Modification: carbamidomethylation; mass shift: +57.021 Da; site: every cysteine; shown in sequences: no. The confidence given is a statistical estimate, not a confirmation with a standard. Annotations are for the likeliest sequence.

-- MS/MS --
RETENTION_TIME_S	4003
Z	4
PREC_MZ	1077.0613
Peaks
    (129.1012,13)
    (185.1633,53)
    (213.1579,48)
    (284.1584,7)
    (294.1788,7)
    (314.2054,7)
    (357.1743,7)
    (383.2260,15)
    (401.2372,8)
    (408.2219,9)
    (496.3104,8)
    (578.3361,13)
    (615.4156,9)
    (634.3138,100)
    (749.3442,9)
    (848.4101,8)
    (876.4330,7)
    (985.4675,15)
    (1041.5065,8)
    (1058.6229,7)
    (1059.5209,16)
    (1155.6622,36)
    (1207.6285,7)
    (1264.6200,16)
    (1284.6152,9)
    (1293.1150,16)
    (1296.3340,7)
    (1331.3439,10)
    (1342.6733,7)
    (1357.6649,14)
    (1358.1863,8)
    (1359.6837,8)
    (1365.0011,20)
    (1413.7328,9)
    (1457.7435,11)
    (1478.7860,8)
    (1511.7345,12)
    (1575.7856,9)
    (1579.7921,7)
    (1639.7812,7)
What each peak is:
m/z 129.1012: y1-H2O
m/z 185.1633: a2
m/z 213.1579: b2
m/z 294.1788: y2
m/z 314.2054: b3
m/z 357.1743: LGDA internal
m/z 383.2260: b4-H2O
m/z 401.2372: b4
m/z 408.2219: y3
m/z 496.3104: b5-H2O
m/z 634.3138: y5
m/z 749.3442: y6
m/z 848.4101: y7
m/z 876.4330: y14^2+
m/z 985.4675: y8
m/z 1264.6200: y21^2+
m/z 1284.6152: y22-NH3^2+
m/z 1293.1150: y22^2+
m/z 1478.7860: b14
Top candidate: VLTSLGDAIKHLDDLKGTFAQLSELHCDKLHVDPENFK via the M+1 peak - 0.90
PTMs: only the fixed ones | Elemental formula: C191H303N51O60S | Matched intensity: 61% | Bond coverage: 13 of 37 | Protein's organism: Homo sapiens | Precursor neutral mass: 4304.216 Da (M+1 peak) | Residues whose order the peaks leave open: V1-L2, L5-D14, L15-K16, T18-E24, L25-L30, P34-E35, F37-K38

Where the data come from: The material is from Homo sapiens. The digesting enzyme was trypsin. Fragmentation: HCD.